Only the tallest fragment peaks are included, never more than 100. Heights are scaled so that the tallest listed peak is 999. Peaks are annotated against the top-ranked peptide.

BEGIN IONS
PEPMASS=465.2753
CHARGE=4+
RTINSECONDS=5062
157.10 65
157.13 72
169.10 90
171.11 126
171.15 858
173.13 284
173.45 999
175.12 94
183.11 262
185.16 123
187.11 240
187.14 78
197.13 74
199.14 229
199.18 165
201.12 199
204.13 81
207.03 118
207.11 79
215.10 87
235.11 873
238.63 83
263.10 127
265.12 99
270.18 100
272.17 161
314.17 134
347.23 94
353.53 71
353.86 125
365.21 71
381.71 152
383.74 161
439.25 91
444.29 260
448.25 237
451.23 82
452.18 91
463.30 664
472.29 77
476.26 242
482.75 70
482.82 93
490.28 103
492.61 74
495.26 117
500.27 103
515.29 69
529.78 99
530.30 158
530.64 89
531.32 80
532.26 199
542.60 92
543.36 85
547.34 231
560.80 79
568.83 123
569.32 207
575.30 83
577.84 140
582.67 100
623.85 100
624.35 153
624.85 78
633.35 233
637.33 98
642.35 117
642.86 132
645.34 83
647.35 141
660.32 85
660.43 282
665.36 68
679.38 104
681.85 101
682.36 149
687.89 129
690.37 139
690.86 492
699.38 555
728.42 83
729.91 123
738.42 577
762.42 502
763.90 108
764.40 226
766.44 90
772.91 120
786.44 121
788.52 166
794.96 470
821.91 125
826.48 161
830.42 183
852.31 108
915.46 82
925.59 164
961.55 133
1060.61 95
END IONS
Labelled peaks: [(171.11, "b2"), (187.11, "y2-NH3"), (204.13, "y2"), (270.18, "b3"), (381.71, "y8++"), (492.61, "y14+++"), (495.26, "y5"), (530.30, "y15+++"), (623.85, "y12++"), (624.35, "y12++ isotope"), (647.35, "y7-H2O"), (665.36, "y7"), (679.38, "y13-NH3++"), (687.89, "y13++"), (738.42, "y14++"), (762.42, "y8"), (786.44, "y15-NH3++"), (794.96, "y15++"), (961.55, "y10"), (1060.61, "y11")]
First choice: LGVLTQK[Carboxymethyl]VAKPAVSFGGK
Match confidence: 70%
Measured neutral mass: 1857.072 Da

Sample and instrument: Experimental condition: material: cell lysate; treatment: vehicle (DMSO); time: 4 h. Protease for the digest: trypsin. Measured on Orbitrap Fusion.